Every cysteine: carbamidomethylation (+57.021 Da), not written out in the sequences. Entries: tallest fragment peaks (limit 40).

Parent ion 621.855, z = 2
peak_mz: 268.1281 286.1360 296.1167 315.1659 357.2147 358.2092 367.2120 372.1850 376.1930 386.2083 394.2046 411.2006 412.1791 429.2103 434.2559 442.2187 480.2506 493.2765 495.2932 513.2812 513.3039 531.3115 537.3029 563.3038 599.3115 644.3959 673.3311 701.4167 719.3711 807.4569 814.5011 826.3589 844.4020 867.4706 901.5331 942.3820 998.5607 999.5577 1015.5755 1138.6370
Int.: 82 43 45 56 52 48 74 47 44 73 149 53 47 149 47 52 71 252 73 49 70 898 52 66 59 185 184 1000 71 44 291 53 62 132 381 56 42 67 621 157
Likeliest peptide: NLNSLGLPSTVK, 99%
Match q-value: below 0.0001
Peak labels: 315.1659 -> LNS internal; 372.1850 -> NSLG internal; 411.2006 -> b4-H2O; 412.1791 -> b4-NH3; 429.2103 -> b4; 434.2559 -> y4; 513.3039 -> y5-H2O; 531.3115 -> y5; 599.3115 -> b6; 644.3959 -> y6; 701.4167 -> y7; 814.5011 -> y8; 901.5331 -> y9; 1015.5755 -> y10

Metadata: enzyme=trypsin. The measurements were made on timsTOF Pro.